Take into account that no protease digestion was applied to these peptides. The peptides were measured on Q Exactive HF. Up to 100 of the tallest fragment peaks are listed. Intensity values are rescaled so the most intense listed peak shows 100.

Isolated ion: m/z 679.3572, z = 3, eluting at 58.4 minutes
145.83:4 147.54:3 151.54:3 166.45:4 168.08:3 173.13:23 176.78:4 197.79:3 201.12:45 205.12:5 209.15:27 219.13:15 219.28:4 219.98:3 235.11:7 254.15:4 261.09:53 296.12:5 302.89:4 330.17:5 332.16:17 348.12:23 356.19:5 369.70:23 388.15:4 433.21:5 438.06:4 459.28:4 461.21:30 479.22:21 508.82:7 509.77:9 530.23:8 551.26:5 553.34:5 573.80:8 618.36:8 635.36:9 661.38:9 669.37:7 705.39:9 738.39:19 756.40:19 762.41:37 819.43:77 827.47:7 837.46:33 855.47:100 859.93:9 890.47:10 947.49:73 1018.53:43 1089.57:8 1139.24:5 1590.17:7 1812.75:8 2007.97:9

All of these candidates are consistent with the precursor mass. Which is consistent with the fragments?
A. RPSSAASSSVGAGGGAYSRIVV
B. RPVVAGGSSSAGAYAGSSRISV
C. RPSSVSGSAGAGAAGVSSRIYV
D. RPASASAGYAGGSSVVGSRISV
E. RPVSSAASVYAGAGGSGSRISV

RPVSSAASVYAGAGGSGSRISV, option E. b and y ions matched to peaks: 0 for A, 3 for B, 0 for C, 3 for D and 15 for E.

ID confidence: 99%
Assignments: {"205.12": "y2", "618.36": "y6", "705.39": "y7", "762.41": "y8", "819.43": "y9", "890.47": "y10", "947.49": "y11", "669.37": "b7", "756.40": "b8", "855.47": "b9", "1018.53": "b10", "509.77": "b10 2+", "1089.57": "b11", "573.80": "b12 2+", "859.93": "b19 2+", "738.39": "b8-H2O", "369.70": "b8-H2O 2+", "837.46": "b9-H2O", "827.47": "a9", "173.13": "int IS-CO", "201.12": "int IS", "235.11": "int YA"}